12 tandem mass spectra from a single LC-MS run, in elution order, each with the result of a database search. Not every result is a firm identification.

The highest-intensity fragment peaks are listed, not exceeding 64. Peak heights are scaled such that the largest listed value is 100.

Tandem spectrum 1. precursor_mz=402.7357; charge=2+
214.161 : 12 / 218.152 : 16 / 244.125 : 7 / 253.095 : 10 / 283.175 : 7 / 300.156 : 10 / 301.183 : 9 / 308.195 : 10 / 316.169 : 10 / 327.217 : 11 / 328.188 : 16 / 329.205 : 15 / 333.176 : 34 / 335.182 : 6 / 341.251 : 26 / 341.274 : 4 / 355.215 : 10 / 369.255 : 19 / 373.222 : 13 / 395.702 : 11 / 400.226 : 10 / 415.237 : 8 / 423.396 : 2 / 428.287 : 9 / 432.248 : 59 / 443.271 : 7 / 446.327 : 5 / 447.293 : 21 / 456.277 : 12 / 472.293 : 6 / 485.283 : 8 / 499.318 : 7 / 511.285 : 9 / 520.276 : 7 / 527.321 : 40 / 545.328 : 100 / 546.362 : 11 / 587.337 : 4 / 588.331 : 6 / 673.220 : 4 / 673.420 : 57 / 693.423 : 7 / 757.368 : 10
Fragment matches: 218.152 -> y2 +AK | 333.176 -> y3 +D | 432.248 -> y4 +V | 545.328 -> y5 +L | 673.420 -> y6 +K | 373.222 -> b3 +MKL | 472.293 -> b4 +V | 527.321 -> y5-H2O | 355.215 -> b3-H2O | 328.188 -> int(LVD) | 341.251 -> int(KLV) | 456.277 -> int(KLVD)
Peptide: MKLVDAK
Est. probability: 0.99

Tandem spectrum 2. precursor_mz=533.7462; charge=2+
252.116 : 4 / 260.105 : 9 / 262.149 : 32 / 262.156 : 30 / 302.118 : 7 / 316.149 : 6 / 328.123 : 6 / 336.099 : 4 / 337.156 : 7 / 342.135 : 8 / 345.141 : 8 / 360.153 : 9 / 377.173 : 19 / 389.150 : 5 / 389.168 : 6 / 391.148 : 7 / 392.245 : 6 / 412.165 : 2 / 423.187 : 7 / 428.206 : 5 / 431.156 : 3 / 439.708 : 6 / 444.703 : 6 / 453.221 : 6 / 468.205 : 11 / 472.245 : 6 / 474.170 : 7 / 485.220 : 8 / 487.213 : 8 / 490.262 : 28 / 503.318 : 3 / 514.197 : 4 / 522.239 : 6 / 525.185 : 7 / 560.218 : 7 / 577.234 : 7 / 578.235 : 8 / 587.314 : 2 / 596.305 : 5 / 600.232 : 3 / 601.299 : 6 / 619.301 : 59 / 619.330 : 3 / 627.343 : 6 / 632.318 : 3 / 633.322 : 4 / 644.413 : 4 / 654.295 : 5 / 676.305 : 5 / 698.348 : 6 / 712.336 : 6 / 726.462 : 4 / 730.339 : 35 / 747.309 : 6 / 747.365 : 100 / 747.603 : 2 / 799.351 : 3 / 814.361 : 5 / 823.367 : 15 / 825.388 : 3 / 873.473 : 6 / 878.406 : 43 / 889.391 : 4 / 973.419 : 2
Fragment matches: 262.149 -> y2 +SR | 377.173 -> y3 +D | 490.262 -> y4 +L | 577.234 -> b5 | 360.153 -> y3-NH3 | 472.245 -> y4-H2O | 619.330 -> y5-H2O
Peptide: AENDFLDSR
Est. probability: 0.90

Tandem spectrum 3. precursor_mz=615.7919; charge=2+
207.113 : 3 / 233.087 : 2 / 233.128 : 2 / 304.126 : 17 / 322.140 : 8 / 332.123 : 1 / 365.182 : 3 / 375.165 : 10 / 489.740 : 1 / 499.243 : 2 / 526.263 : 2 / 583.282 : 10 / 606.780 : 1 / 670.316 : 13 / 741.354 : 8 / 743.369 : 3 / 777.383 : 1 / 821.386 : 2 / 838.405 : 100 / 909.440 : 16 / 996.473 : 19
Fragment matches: 526.263 -> y4 | 583.282 -> y5 +G | 670.316 -> y6 +S | 741.354 -> y7 +A | 838.405 -> y8 +P | 909.440 -> y9 +A | 996.473 -> y10 +S | 322.140 -> b3 +AYS | 821.386 -> y8-NH3 | 489.740 -> y10-H2O(2+) | 304.126 -> b3-H2O | 375.165 -> b4-H2O | 207.113 -> a2 | 606.780 -> p-H2O(2+)
Peptide: AYSAPASGSYTR
Est. probability: 0.99

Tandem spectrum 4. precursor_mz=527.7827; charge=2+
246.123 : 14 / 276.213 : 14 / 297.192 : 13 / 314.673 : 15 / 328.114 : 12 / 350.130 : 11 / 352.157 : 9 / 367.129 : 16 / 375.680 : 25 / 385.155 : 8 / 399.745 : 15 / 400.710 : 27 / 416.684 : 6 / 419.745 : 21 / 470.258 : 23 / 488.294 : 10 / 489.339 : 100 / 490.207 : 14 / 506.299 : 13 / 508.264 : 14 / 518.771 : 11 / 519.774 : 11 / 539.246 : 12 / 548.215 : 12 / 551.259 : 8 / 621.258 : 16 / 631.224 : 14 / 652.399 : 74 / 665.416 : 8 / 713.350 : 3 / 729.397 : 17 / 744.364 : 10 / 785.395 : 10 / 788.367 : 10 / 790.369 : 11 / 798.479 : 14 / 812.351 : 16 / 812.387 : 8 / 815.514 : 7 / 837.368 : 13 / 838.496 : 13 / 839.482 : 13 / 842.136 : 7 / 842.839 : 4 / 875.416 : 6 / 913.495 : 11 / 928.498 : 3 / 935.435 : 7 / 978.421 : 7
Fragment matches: 489.339 -> y4 | 652.399 -> y5 +Y | 838.496 -> y6 +W | 419.745 -> y6(2+) | 385.155 -> b3-H2O | 548.215 -> b4-H2O | 518.771 -> p-H2O(2+) | 506.299 -> int(YTIK)
Peptide: ESWYTIKK
Est. probability: 0.90

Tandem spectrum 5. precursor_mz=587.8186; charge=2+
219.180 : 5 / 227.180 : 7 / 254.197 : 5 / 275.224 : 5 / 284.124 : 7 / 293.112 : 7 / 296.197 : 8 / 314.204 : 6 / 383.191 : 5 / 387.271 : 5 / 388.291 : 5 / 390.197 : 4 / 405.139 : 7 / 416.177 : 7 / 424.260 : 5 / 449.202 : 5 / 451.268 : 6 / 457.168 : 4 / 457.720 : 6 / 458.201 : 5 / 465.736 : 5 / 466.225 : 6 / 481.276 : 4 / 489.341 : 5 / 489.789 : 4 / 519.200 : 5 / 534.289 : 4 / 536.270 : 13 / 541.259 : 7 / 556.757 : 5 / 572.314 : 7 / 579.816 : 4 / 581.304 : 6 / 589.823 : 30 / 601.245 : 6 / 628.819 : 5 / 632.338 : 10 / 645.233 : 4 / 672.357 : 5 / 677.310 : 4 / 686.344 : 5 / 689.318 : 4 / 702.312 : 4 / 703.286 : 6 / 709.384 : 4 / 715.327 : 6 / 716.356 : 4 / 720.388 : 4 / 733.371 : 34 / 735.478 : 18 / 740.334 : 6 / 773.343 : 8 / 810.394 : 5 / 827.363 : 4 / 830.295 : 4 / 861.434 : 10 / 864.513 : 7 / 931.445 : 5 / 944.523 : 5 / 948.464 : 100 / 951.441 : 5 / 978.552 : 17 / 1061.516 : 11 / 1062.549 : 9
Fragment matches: 390.197 -> y4 | 733.371 -> y7 +TEI | 861.434 -> y8 +Q | 948.464 -> y9 +S | 227.180 -> b2 +LL | 314.204 -> b3 +S | 672.357 -> b6 +QTE | 716.356 -> y7-NH3 | 931.445 -> y9-NH3 | 465.736 -> y9-H2O(2+) | 466.225 -> y9-NH3(2+) | 296.197 -> b3-H2O | 424.260 -> b4-H2O
Peptide: LLSQTEIEGGK
Est. probability: 0.99

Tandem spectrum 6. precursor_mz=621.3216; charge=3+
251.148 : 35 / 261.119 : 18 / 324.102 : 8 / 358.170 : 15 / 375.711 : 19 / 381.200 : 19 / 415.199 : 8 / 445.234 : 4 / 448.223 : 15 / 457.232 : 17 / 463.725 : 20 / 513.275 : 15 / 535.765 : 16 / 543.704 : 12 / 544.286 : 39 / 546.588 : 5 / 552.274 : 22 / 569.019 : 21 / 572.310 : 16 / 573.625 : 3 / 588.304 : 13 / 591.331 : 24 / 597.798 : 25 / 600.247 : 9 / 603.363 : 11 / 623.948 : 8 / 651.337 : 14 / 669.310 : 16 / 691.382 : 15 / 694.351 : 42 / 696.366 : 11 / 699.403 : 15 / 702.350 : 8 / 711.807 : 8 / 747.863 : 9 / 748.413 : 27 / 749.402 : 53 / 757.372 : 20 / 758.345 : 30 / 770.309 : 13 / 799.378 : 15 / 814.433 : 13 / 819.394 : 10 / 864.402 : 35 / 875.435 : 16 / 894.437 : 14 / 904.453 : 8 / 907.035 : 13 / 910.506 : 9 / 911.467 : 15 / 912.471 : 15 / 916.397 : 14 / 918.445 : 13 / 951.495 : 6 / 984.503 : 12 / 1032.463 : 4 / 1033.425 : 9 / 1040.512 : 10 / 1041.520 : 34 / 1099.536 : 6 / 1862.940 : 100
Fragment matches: 552.274 -> y5 | 651.337 -> y6 +V | 748.413 -> y7 +P | 911.467 -> y8 +Y | 1040.512 -> y9 +E | 251.148 -> b2 +HL | 694.351 -> b6 | 951.495 -> b8 +KE | 448.223 -> y4-NH3 | 894.437 -> y8-NH3 | 747.863 -> y13-H2O(2+) | 597.798 -> b10-NH3(2+) | 912.471 -> y8 iso1
Peptide: HLVETNKEYPVSFNGK
Est. probability: 0.90

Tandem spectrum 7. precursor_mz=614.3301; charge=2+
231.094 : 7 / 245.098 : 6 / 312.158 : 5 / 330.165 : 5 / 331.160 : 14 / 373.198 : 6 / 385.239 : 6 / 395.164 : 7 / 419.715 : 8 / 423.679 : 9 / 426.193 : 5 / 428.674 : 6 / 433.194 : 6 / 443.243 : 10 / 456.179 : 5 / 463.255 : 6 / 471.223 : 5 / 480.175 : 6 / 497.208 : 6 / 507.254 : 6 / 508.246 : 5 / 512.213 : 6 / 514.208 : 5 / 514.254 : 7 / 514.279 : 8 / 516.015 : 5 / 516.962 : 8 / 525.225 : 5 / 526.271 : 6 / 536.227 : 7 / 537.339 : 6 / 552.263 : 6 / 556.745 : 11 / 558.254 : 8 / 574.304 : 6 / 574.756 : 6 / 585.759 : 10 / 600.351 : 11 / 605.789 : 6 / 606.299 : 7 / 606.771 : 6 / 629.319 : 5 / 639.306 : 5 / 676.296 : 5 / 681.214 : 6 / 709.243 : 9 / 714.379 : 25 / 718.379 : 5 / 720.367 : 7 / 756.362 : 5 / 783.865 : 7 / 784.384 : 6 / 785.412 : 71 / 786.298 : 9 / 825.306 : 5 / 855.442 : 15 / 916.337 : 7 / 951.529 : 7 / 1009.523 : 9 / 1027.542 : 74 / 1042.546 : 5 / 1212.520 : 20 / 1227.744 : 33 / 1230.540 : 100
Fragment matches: 714.379 -> y7 | 785.412 -> y8 +A | 1027.542 -> y10 +EI | 330.165 -> b3 +TVE | 443.243 -> b4 +I | 514.279 -> b5 +A | 629.319 -> b6 +D | 1009.523 -> y10-H2O | 312.158 -> b3-H2O
Peptide: TVEIADGANIPK
Est. probability: 0.90

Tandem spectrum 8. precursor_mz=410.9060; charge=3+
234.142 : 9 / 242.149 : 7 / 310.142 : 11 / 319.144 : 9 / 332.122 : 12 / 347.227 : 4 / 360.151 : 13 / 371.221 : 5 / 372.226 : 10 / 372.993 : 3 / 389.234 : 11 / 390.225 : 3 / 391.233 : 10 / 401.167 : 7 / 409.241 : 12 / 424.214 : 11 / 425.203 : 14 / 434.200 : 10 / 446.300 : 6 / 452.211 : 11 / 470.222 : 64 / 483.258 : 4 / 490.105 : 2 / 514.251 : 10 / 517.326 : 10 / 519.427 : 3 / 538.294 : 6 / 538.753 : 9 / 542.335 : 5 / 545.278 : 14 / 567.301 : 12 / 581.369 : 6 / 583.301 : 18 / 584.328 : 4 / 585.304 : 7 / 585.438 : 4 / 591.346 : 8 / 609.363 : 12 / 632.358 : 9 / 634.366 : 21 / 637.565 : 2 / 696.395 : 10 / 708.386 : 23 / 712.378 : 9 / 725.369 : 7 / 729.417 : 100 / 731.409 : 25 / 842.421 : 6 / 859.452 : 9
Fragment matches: 389.234 -> y3 +EIK | 517.326 -> y4 +K | 632.358 -> y5 +D | 729.417 -> y6 +P | 242.149 -> b3 +LAG | 371.221 -> y3-H2O | 712.378 -> y6-NH3 | 470.222 -> int(PDKE)
Peptide: LAGFIPDKEIK
Est. probability: 0.98

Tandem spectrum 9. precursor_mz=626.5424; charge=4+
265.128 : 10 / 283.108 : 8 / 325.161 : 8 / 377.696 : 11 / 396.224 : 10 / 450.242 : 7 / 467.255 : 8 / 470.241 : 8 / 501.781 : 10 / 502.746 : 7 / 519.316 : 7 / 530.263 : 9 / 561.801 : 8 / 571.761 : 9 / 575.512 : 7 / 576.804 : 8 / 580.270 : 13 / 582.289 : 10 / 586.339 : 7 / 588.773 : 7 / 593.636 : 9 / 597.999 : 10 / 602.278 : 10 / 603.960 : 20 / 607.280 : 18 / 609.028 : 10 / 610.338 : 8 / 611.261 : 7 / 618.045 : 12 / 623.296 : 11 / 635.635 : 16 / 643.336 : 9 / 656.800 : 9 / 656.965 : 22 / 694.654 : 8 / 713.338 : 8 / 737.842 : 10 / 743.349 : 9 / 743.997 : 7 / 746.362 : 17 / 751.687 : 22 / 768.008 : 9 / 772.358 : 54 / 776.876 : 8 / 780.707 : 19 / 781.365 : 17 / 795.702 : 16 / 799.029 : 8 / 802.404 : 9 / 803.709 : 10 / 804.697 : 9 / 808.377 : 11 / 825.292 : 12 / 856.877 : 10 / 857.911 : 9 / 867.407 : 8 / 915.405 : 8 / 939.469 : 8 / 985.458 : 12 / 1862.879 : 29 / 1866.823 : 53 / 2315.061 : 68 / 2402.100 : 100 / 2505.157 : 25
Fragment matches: 1866.823 -> y15 | 743.349 -> y18(3+) +FLT | 2315.061 -> y19 +S | 772.358 -> y19(3+) | 2402.100 -> y20 +S | 802.404 -> y7-CH4SO | 939.469 -> y8-CH4SO | 985.458 -> y8-H2O | 856.877 -> y14-NH3(2+)
Peptide: TSSFLTHDVFNNHHSESQLM(+15.99)R
Est. probability: 0.60

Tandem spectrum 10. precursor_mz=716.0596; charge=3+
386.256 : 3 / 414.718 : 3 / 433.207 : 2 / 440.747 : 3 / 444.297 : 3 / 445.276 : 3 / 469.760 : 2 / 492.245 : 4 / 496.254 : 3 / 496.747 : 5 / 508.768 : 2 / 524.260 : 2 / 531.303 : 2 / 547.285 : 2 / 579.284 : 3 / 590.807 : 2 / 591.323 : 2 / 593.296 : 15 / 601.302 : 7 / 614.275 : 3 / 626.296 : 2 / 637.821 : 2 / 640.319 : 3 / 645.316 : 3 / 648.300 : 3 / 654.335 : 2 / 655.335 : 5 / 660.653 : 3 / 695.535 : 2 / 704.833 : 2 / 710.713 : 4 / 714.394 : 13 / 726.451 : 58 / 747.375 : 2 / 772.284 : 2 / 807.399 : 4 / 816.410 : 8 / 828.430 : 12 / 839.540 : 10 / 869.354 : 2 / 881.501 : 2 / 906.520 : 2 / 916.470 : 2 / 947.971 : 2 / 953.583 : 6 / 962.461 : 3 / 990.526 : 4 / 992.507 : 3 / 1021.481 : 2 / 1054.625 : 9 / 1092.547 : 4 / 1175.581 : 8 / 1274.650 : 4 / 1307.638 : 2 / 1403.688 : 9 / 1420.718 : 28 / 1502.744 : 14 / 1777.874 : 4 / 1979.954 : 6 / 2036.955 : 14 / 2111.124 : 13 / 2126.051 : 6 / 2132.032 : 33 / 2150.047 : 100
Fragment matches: 445.276 -> y4 | 726.451 -> y7 +PLA | 839.540 -> y8 +L | 953.583 -> y9 +N | 1054.625 -> y10 +T | 601.302 -> b5 | 714.394 -> b6 +I | 828.430 -> b7 +N | 414.718 -> b7(2+) | 496.254 -> b8(2+) +Y | 1092.547 -> b9 +T | 1307.638 -> b11 +TN | 1420.718 -> b12 +L | 1175.581 -> b10-H2O | 645.316 -> b11-H2O(2+) | 1403.688 -> b12-NH3 | 492.245 -> int(TINY)
Peptide: RQTNTINYTTNLPLAQGIK
Est. probability: 0.99

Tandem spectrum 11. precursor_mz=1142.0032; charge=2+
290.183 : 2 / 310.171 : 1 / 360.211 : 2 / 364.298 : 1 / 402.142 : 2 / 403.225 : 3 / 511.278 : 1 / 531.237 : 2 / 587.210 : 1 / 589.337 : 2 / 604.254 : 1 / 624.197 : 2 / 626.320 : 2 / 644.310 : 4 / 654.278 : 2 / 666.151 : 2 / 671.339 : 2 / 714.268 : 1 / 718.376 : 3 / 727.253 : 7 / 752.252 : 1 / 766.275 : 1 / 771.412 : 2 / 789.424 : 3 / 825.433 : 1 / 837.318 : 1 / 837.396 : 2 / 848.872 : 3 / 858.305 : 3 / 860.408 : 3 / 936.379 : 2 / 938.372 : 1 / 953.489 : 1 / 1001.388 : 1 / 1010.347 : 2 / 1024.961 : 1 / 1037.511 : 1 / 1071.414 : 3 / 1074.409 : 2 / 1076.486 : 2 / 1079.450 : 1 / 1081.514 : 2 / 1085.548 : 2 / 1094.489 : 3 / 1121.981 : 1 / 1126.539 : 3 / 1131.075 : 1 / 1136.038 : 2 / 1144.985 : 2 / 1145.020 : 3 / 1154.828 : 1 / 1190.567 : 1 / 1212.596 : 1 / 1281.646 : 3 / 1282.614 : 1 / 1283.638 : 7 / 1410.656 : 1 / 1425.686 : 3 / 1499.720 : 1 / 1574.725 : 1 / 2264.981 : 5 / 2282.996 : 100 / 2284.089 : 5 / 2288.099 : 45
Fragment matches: 310.171 -> y2 +YK | 953.489 -> y8 | 1212.596 -> y10 +QM | 1283.638 -> y11 +A | 1425.686 -> y13 +AA | 1024.961 -> y18(2+) | 727.253 -> b6 | 858.305 -> b7 +M | 1071.414 -> b10 +AAA | 936.379 -> b9-CH4SO | 2282.996 -> p
Peptide: YAEEM(+15.99)SMAAAQMESLNSLYK
Est. probability: 0.75
Alternatives: YAEEMSM(+15.99)AAAQMESLNSLYK (0.15)
Positional isomers that this scan does not fully resolve.

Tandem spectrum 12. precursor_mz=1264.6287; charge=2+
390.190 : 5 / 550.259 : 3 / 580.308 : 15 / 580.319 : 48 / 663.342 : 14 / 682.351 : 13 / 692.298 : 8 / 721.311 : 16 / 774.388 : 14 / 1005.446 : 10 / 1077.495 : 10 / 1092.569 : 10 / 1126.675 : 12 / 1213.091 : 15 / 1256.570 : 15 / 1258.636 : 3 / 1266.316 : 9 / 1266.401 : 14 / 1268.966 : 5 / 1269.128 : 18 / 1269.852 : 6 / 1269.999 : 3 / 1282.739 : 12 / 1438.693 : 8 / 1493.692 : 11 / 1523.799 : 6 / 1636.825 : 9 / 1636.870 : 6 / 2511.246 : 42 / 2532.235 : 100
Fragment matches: 692.298 -> y6 | 1493.692 -> y14 | 580.308 -> b5 | 1092.569 -> b11 | 1523.799 -> b15 | 1636.870 -> b16 +L | 663.342 -> b6-H2O
Peptide: LTHDLTPGTVGNFVALAEGNMENK
Est. probability: 0.90

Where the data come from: The sample derives from Flavobacterium johnsoniae. The study asks what the TamA-like lipoprotein TamL does in the Bacteroidota Flavobacterium johnsoniae, using an IPTG-controlled TamL depletion strain. Cells were grown with IPTG (TamL expressed) or without it (TamL depleted), and outer membrane fractions and outer membrane vesicles were compared by label-free proteomics, with lipidomics and pull-downs as further analyses. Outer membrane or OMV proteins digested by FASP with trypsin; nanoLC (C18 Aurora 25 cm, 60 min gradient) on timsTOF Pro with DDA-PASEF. The sample: medium: CYE medium. Digestion protease: trypsin. What were the spectra measured on? timsTOF Pro.